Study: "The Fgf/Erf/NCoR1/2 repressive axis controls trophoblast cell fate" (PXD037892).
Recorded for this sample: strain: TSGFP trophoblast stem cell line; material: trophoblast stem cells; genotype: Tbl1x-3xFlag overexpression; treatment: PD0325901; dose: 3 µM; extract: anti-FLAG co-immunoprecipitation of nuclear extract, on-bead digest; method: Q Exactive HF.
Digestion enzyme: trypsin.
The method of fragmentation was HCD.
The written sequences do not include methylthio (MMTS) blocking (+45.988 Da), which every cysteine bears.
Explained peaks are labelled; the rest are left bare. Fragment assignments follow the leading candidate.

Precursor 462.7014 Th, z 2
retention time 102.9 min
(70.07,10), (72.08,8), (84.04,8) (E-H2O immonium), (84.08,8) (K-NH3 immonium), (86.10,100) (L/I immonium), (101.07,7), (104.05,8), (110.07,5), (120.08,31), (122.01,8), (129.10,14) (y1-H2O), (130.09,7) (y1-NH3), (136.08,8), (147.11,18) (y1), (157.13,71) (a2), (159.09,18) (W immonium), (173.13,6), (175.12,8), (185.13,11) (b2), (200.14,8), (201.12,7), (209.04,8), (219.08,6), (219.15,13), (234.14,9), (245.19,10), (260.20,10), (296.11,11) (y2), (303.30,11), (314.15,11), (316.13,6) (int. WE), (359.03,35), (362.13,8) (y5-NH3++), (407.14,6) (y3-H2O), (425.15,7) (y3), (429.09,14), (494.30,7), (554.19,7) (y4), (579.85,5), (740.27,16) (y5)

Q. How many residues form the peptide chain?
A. It contains 7 residues.

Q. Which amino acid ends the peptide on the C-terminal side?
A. Lysine, i.e. K.

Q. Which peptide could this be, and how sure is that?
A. AIWEECK (confidence 99%)